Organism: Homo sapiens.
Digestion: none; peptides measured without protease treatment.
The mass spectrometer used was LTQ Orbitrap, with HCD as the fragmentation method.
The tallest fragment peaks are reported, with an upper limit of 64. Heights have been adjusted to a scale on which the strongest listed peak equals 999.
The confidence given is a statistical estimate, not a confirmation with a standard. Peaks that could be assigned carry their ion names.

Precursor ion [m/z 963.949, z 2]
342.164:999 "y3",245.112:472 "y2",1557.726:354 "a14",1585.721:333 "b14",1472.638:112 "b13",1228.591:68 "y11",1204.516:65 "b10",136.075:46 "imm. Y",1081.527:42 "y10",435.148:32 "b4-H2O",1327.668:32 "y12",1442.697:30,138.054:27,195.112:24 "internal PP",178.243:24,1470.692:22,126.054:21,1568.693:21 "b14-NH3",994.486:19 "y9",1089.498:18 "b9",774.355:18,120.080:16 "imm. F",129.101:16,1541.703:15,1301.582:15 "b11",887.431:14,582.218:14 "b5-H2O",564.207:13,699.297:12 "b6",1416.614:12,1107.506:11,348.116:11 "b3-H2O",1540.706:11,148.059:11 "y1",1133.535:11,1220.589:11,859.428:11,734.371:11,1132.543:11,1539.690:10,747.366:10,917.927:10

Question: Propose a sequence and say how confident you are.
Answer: DSYSFVFSRDPNGLPPE (0.99)

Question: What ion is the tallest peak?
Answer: m/z 342.164 = y3; the last 3 residues (PPE), charge 1+.

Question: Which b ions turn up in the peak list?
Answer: b6, b9, b10, b11, b13 and b14.

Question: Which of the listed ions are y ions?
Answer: y1, y2, y3, y9, y10, y11 and y12.

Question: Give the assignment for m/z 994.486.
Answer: The ion y9 accounts for m/z 994.486: the last 9 residues (RDPNGLPPE), charge 1+.